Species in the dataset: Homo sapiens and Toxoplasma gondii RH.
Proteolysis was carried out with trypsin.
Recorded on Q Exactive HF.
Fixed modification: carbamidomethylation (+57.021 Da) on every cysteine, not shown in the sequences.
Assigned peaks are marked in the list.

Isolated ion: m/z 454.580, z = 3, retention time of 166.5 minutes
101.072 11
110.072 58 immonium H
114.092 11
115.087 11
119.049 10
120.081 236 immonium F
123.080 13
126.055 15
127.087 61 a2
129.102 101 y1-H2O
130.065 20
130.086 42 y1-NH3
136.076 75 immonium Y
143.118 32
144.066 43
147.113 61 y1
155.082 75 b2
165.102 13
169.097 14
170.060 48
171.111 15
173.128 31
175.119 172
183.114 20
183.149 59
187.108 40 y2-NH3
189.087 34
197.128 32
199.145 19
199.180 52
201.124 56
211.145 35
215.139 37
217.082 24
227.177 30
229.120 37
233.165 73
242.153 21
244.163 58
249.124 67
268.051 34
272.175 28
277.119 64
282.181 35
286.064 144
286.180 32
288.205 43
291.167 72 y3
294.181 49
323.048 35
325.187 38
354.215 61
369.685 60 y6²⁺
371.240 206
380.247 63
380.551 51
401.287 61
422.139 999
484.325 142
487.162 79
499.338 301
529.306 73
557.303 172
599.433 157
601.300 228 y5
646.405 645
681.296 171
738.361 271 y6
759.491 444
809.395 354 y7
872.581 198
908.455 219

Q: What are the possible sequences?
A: GPISVVAHYFSGK
Confidence: 0.99

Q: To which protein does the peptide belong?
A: Cysteine repeat modular protein A (TGRH88_069420, A0A7J6K144, Toxoplasma gondii), residues 1298 to 1310.

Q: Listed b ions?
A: b2.

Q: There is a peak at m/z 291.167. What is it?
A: Assignment for m/z 291.167: y3, i.e. the last 3 residues (SGK), charge 1+.

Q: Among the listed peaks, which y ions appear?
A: y1, y3, y5, y6 and y7.